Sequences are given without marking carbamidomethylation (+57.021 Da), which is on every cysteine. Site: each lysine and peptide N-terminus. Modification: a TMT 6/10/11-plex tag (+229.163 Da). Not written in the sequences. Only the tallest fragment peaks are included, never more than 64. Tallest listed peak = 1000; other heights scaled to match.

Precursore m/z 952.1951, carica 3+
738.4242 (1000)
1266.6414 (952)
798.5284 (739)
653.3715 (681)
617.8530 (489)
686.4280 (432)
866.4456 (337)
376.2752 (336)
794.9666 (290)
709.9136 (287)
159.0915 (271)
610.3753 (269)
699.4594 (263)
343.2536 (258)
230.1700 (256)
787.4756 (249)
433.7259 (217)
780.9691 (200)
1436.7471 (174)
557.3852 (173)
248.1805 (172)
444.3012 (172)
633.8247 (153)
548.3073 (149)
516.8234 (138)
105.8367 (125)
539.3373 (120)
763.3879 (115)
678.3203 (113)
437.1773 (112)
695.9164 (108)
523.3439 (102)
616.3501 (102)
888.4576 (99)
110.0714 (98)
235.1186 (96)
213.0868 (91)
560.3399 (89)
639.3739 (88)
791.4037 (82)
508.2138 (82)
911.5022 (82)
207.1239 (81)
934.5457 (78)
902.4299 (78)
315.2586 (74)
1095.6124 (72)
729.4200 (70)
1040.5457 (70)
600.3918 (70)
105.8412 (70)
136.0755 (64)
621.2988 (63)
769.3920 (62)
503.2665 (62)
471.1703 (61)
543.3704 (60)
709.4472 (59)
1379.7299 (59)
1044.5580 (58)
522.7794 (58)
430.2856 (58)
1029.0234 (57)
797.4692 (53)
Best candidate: TVLGVVPHSDALGLPEEDSVSFK
How sure: secure, 99%
Chemical formula: C123[13C]8H210N28[15N]2O40
Calculated mass: 2853.5530 Da
Precursor error: +3.7 ppm
Explained intensity: 63%
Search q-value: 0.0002
From protein: Cobyric acid synthase (cobQ, A0A6P1ZC27)
Location: 214-236
Taxon: Oceanidesulfovibrio marinus
Assignments:
immonium H: 110.07
internal PH-CO: 207.12
intact tag: 230.17
internal PH: 235.12
y1: 376.28
b2: 430.29
internal PHSD: 437.18
internal PEED: 471.17
internal PHSDA: 508.21
b8(2+): 516.82
y2: 523.34
b3: 543.37
b9(2+): 560.34
b4: 600.39
y3: 610.38
b10(2+): 617.85
internal PHSDAL: 621.30
y9(2+): 633.82
b11(2+): 653.37
b5: 699.46
y4: 709.45
b12(2+): 709.91
b13-H2O(2+): 729.42
b13(2+): 738.42
b14(2+): 794.97
b6: 798.53
y6: 911.50
y17(2+): 1029.02
y7: 1040.55
y9: 1266.64
y10: 1379.73
y11: 1436.75

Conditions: Sample organism: Oceanidesulfovibrio marinus. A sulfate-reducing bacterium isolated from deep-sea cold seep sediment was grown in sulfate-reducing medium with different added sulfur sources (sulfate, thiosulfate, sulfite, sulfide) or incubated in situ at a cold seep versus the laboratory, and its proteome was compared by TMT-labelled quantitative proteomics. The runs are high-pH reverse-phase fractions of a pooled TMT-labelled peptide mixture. Conditions of this sample: run type: fraction series; strain: CS1; material: cells. The digestion used trypsin. Spectra were recorded on Q Exactive Plus using HCD fragmentation.